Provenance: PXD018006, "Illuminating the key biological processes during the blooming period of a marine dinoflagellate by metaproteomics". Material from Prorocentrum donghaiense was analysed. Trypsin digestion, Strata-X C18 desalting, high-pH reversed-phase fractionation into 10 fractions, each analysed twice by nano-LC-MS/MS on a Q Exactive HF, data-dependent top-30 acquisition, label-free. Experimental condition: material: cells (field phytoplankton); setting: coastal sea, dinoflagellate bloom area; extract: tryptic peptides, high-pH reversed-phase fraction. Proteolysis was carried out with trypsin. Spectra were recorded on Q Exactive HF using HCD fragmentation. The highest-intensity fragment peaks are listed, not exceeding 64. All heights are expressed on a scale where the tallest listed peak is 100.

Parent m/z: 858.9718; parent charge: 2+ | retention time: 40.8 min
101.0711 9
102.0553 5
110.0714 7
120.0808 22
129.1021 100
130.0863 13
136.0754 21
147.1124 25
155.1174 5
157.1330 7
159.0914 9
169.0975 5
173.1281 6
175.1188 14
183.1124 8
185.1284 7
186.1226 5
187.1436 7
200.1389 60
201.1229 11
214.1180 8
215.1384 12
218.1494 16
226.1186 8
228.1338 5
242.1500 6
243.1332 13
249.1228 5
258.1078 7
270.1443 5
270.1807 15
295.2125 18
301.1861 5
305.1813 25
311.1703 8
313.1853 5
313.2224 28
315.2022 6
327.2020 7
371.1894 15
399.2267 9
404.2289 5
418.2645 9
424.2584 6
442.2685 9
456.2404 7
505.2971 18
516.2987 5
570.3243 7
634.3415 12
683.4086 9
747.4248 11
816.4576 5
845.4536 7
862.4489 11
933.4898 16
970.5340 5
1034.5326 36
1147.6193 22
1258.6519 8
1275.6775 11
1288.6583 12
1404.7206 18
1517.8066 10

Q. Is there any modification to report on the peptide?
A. No, none.

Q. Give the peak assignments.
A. y1 +K (147.11); y2 +A (218.15); y3 +S (305.18); y4 +L (418.26); y5 +S (505.30); y6 +E (634.34); y7 +I (747.42); y8 +D (862.45); y9 +A (933.49); y10 +T (1034.53); y11 +L (1147.62); y12 +Q (1275.68); y13 +E (1404.72); y14 +I (1517.81); b2 +AK (200.14); b3 +I (313.22); b4 +E (442.27); b5 +Q (570.32); b6 +L (683.41); y1-H2O (129.10); y1-NH3 (130.09); y2-NH3 (201.12); y12-NH3 (1258.65); b2-NH3 (183.11); b3-H2O (295.21); b4-H2O (424.26); internal LT-CO (187.14); internal LT (215.14); internal QL (242.15); internal IE (243.13); internal EQ (258.11); internal IEQ (371.19); immonium Q (101.07); immonium E (102.06)

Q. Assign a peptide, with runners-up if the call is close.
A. AKIEQLTADIESLSAK
Conf.: 99%

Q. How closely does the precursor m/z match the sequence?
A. Taking 858.9725 as the calculated m/z, the error equals -0.9 ppm.

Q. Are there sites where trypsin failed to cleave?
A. 1: after K2.